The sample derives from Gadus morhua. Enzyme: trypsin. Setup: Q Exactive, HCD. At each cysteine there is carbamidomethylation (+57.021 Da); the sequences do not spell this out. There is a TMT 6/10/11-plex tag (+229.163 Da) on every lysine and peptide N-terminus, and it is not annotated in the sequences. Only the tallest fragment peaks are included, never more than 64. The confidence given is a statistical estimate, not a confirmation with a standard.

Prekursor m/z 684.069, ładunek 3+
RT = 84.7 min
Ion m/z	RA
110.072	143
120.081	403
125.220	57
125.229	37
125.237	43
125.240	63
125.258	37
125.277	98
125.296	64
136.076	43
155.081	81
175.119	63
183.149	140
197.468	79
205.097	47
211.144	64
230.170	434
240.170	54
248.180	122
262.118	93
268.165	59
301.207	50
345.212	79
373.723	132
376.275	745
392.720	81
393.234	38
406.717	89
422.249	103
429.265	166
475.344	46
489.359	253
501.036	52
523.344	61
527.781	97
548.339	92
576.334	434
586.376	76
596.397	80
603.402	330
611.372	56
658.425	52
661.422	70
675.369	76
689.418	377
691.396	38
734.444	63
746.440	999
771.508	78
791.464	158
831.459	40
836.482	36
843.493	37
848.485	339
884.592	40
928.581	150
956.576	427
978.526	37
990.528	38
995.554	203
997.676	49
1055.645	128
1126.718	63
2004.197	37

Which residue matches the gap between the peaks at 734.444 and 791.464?
A difference of 57.020 is observed; it matches glycine (G), residue mass 57.021.

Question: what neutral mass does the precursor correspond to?
From (m/z − 1.00728) × 3 we get 2049.185 Da.

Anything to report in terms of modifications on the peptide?
No modification to report.

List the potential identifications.
AQFIGPLVFGGMNLK [near certain]

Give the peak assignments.
* 120.081 = imm. F
* 155.081 = int GP
* 183.149 = int PL-28
* 205.097 = int FG
* 211.144 = int PL
* 230.170 = cleaved tag
* 262.118 = int FGG
* 268.165 = int IGP
* 301.207 = b1
* 376.275 = y1
* 429.265 = b2
* 489.359 = y2
* 548.339 = a3
* 576.334 = b3
* 586.376 = y3-17
* 603.402 = y3
* 661.422 = a4
* 689.418 = b4
* 734.444 = y4
* 746.440 = b5
* 791.464 = y5
* 831.459 = y6-17
* 843.493 = b6
* 848.485 = y6
* 928.581 = a7
* 956.576 = b7
* 978.526 = y7-17
* 995.554 = y7
* 1055.645 = b8

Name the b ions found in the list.
b1, b2, b3, b4, b5, b6, b7 and b8.

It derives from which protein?
Phosducin-like protein 3 (PDCL3, A0A8C4YU56), residues 210 to 224.